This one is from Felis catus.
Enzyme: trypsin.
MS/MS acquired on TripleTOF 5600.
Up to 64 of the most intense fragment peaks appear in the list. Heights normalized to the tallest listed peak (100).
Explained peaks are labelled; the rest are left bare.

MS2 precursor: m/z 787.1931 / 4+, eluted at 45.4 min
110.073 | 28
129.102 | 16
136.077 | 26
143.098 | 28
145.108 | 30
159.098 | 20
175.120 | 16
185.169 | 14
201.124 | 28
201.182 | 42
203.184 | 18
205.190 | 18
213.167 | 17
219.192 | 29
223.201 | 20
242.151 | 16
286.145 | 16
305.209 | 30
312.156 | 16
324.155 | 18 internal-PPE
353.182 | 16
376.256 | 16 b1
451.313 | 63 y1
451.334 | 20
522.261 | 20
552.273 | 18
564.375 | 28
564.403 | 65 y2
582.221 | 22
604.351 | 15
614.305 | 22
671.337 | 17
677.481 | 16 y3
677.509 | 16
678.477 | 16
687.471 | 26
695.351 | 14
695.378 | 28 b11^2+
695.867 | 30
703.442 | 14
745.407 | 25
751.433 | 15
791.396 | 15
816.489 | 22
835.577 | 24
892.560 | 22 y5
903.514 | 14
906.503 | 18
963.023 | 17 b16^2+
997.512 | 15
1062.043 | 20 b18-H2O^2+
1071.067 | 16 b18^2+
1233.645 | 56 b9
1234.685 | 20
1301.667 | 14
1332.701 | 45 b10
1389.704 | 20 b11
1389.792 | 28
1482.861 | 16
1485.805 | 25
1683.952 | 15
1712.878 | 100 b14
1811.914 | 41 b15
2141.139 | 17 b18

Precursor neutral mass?
3144.743 Da, obtained as 4 × (m/z − 1.00728).

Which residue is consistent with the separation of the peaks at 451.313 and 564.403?
Observed difference: 113.090. Matching residue: leucine or isoleucine (L/I). Residue mass: 113.084.

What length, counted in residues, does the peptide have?
Length: 24 residues.

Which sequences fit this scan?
{"(+304.21)-ATGRDEGLEVGPPEVLDTLSQLLK(+304.21)": "99%"}

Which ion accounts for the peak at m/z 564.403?
Peak at m/z 564.403, assigned y2: the last 2 residues (LK), charge 1+.

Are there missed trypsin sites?
1: after R4.

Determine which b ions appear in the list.
b1, b9, b10, b11, b14, b15, b16 and b18.